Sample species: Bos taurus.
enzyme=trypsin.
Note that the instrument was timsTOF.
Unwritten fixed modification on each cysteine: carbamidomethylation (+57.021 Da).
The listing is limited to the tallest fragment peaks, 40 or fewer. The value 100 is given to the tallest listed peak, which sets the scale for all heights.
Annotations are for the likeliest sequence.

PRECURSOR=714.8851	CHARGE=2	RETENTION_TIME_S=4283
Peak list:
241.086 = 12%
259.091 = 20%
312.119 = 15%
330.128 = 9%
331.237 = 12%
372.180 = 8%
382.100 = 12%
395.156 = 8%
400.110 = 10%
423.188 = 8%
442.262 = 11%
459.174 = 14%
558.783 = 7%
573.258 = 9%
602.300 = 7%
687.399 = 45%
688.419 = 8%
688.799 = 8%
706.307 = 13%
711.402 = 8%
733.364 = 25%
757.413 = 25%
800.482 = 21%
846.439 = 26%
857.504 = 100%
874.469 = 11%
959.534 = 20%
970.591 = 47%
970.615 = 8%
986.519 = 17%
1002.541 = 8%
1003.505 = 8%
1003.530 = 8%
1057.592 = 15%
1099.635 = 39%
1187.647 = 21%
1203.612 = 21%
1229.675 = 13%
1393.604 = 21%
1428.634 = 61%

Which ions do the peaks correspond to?
  331.237 y3
  687.399 y6
  800.482 y7
  857.504 y8
  970.591 y9
  1099.635 y10
  330.128 b3
  459.174 b4
  442.262 y4-H2O
  312.119 b3-H2O
  259.091 internal-EE

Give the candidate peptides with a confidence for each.
EAEELGLNLEALK [almost certain, 98%]

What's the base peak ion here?
Ion: y8. m/z: 857.504. Corresponds to the last 8 residues (GLNLEALK), charge 1+.

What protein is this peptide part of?
Centromere-associated protein E (CENPE, E1BG49), residues 902 to 914.

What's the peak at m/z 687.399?
At m/z 687.399 the ion is y6, which denotes the last 6 residues (NLEALK), charge 1+.